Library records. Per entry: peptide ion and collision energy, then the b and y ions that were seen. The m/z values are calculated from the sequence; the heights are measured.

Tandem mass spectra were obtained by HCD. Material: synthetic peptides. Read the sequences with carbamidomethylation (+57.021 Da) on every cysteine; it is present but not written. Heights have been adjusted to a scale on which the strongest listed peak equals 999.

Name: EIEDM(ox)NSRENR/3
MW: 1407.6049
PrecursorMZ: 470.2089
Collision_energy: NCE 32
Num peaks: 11
175.119 94 y1
243.134 149 b2
287.656 21 y4^2+
289.162 70 y2
331.172 107 y5^2+
388.194 205 y6^2+
418.204 31 y3
461.712 337 y7^2+
519.225 513 y8^2+
574.306 117 y4
583.746 999 y9^2+

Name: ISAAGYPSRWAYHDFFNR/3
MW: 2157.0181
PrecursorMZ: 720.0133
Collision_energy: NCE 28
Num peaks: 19
175.119 68 y1
201.123 262 b2
272.160 113 b3
343.198 57 b4
418.196 115 y6^2+
499.728 32 y7^2+
545.277 21 b10^2+
563.282 27 b6
583.299 209 y4
698.326 158 y5
730.857 24 b13^2+
798.379 779 y12^2+
879.910 242 y13^2+
908.421 774 y14^2+
943.940 549 y15^2+
979.458 850 y16^2+
998.448 59 y7
1022.974 999 y17^2+
1323.648 20 b12

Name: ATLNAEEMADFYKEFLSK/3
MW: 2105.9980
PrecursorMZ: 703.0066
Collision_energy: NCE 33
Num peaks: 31
147.113 337 y1
173.092 999 b2
234.145 949 y2
286.176 31 b3
347.229 287 y3
376.221 13 y6^2+
400.219 169 b4
457.753 44 y7^2+
471.256 111 b5
494.297 303 y4
531.287 143 y8^2+
588.800 115 y9^2+
623.340 268 y5
624.319 305 y10^2+
689.839 414 y11^2+
751.435 310 y6
754.361 467 y12^2+
818.882 460 y13^2+
854.400 598 y14^2+
860.382 34 b8
911.422 592 y15^2+
914.498 271 y7
967.964 231 y16^2+
1018.488 17 y17^2+
1061.567 276 y8
1176.594 313 y9
1247.631 369 y10
1378.671 203 y11
1507.714 163 y12
1636.756 51 y13
1707.793 15 y14

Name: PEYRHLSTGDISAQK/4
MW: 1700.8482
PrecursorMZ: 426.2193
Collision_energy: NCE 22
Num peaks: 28
147.113 29 y1
173.608 3 y3^2+
217.124 60 y4^2+
227.103 8 b2
273.666 19 y5^2+
275.171 28 y2
331.179 3 y6^2+
342.167 8 b5^2+
346.208 115 y3
386.184 66 b10^3+
398.709 16 b6^2+
410.214 4 y8^2+
433.241 403 y4
442.225 26 b7^2+
452.890 16 b12^3+
492.749 16 b8^2+
510.272 6 y10^2+
521.259 37 b9^2+
546.267 7 b4
546.325 15 y5
578.773 999 b10^2+
635.315 97 b11^2+
661.352 4 y6
678.831 8 b12^2+
683.326 9 b5
796.410 15 b6
883.442 2 b7
1156.538 6 b10

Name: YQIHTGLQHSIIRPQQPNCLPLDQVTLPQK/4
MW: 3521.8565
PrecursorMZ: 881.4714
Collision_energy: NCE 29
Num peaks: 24
147.113 66 y1
275.171 38 y2
292.129 317 b2
372.224 675 y3
405.213 40 b3
485.308 76 y4
539.775 90 b9^2+
542.272 94 b4
569.827 459 y10^2+
583.291 127 b10^2+
586.356 192 y5
626.369 80 y11^2+
639.833 56 b11^2+
685.424 53 y6
696.375 49 b12^2+
704.708 133 b18^3+
758.052 393 b19^3+
928.510 182 y8
941.484 101 b8
951.011 334 b16^2+
1056.558 151 b18^2+
1136.574 217 b19^2+
1138.647 999 y10
1193.116 228 b20^2+